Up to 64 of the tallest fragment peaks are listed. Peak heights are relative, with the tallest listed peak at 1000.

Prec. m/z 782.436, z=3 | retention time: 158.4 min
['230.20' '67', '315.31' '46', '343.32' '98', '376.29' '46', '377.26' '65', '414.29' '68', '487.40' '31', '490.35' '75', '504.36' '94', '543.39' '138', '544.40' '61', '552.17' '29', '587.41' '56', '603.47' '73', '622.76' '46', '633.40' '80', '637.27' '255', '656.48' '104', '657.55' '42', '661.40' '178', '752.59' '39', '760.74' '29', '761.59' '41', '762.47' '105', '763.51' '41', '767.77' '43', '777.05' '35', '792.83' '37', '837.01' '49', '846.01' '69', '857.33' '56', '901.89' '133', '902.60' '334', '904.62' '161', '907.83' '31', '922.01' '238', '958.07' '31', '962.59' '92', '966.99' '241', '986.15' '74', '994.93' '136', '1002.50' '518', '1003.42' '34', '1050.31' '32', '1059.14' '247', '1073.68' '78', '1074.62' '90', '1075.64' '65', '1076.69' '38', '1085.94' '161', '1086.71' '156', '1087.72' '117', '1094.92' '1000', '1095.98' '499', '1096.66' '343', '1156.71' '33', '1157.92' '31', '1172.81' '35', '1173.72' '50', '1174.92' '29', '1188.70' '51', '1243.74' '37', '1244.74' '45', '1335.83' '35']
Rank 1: (+229.16)-LAELQC(+57.02)EVAALREEQK(+229.16)
Match probability: 99%
Also possible: -
Intensity explained: 32%
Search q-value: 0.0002
Protein: RAS protein activator like-3 (RASAL3, Q86YV0)
Residues: 891-906
Assigned peaks:
a1	315.31
b1	343.32
y1	376.29
b2	414.29
y2-NH3	487.40
y2	504.36
b3	543.39
b3 isotope	544.40
y3	633.40
y9^2	637.27
b4	656.48
b4 isotope	657.55
y4	762.47
y4 isotope	763.51
y13^2	901.89
y14^2	966.99
y15^2	1002.50
b7	1073.68
y8-NH3	1156.71
b8	1172.81
y8	1173.72
b9	1243.74

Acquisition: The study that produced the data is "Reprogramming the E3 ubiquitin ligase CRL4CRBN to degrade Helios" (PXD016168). The sample was obtained from Homo sapiens. Recorded for this sample: run type: fraction series; strain: Jurkat; material: cells; health: T-cell acute lymphoblastic leukemia cell line; time: 4 hours; tmt channels: vehicle (DMSO) x3, ALV1 1 µM, ALV2 1 µM; fraction: 18. enzyme=trypsin. Precursors were fragmented using CID; instrument: Orbitrap Fusion Lumos. Low-resolution MS/MS; allow 0.5 m/z on fragment masses.